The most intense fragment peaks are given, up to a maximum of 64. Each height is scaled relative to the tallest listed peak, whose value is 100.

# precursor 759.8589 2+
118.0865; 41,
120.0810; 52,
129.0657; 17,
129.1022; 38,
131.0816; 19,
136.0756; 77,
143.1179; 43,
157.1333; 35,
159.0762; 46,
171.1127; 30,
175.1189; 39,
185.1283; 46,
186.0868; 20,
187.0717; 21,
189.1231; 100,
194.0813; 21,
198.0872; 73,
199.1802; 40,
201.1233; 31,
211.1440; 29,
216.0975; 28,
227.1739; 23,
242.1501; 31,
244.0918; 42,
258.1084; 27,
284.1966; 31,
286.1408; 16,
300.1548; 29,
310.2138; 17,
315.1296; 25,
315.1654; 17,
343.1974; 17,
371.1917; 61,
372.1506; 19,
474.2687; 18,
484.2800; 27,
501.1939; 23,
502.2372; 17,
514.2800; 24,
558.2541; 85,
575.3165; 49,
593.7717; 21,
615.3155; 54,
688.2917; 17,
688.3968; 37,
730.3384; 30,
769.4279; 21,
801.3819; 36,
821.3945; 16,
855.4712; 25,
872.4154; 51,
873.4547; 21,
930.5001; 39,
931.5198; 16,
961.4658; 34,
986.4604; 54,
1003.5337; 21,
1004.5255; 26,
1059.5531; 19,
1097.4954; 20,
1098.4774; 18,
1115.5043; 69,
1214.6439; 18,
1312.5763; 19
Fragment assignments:
* 118.0865 = y1
* 157.1333 = a2
* 171.1127 = y2-H2O
* 185.1283 = b2
* 189.1231 = y2
* 198.0872 = AGS-H2O internal
* 216.0975 = AGS internal
* 242.1501 = b3
* 258.1084 = AGE internal
* 300.1548 = GEL internal
* 315.1296 = ANE internal
* 315.1654 = y4-H2O
* 343.1974 = a4
* 371.1917 = b4
* 372.1506 = DAAN internal
* 484.2800 = b5
* 615.3155 = b6
* 730.3384 = b7
* 801.3819 = b8
* 872.4154 = b9
* 986.4604 = b10
* 1097.4954 = b11-H2O
* 1098.4774 = b11-NH3
* 1115.5043 = b11
* 1312.5763 = b14-H2O
Peptide call: LAGELMDAANEAGSAV [almost certain]
Modified residues: none
Monoisotopic mass: 1517.7032 Da
Bond coverage: 12 of 15
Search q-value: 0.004
Neutral mass: 1517.703 Da

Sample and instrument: Sample details: organism: Synechococcus; treatment: cyanophage infection. Cleavage enzyme: trypsin. Fragmentation: HCD; instrument: Q Exactive.